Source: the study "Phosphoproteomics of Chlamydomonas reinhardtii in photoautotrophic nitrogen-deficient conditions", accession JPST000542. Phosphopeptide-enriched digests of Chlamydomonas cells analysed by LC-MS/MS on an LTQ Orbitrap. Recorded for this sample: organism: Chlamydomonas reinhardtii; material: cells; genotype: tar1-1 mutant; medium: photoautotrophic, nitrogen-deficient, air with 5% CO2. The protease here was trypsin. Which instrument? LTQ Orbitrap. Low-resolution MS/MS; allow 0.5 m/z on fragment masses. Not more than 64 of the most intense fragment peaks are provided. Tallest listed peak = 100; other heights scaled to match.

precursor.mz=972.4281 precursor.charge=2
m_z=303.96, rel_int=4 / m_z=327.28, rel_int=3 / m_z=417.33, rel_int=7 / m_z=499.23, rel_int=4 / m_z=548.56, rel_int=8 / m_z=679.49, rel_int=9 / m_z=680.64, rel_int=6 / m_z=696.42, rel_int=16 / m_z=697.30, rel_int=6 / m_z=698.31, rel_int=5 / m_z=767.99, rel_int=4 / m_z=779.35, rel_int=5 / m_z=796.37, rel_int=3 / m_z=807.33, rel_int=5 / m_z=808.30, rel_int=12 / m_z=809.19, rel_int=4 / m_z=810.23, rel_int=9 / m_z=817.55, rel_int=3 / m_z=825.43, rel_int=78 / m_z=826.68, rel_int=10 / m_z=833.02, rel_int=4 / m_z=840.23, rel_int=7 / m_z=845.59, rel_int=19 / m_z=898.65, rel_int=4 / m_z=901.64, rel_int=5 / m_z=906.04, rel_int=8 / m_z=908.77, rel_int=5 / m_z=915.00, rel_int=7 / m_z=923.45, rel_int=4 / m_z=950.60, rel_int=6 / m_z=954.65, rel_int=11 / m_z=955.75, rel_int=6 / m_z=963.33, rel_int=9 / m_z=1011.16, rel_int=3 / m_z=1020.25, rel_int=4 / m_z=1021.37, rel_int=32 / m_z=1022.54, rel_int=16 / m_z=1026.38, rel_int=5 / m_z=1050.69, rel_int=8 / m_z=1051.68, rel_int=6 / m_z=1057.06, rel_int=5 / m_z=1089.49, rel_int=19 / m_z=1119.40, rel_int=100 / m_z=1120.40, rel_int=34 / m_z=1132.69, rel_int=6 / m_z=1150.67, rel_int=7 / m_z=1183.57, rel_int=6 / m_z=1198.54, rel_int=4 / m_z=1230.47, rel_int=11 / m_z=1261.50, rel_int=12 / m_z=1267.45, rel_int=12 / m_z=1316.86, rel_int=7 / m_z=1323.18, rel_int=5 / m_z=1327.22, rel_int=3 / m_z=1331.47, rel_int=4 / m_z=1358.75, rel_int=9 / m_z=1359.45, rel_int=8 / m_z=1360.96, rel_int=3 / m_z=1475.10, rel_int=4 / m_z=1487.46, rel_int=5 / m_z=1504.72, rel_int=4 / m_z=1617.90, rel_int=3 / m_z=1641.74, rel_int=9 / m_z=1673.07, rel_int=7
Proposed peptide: AAALLQQEPGAS(+79.97)T(+79.97)ELER (99%)
Formula: C75H128N22O34P2 | Mass error: -1.1 ppm | Bond coverage: 7 of 16 | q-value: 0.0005 | Residues the ladder does not order: A3-L4, P9-A11, S12-E14, L15-R17
Annotated peaks: 327.28: b4; 417.33: y3; 679.49: b7-NH3; 696.42: b7; 697.30: b7 iso1; 796.37: y6-H3PO4; 808.30: b8-NH3; 809.19: b8-NH3 iso1; 825.43: b8; 901.64: y15(2+); 963.33: parent-H2O(2+); 1021.37: y9-H3PO4; 1050.69: b11; 1051.68: b11 iso1; 1119.40: y9; 1120.40: y9 iso1; 1150.67: y10-H3PO4; 1230.47: y10-H2O; 1359.45: y11-NH3; 1487.46: y12-NH3; 1504.72: y12; 1617.90: y13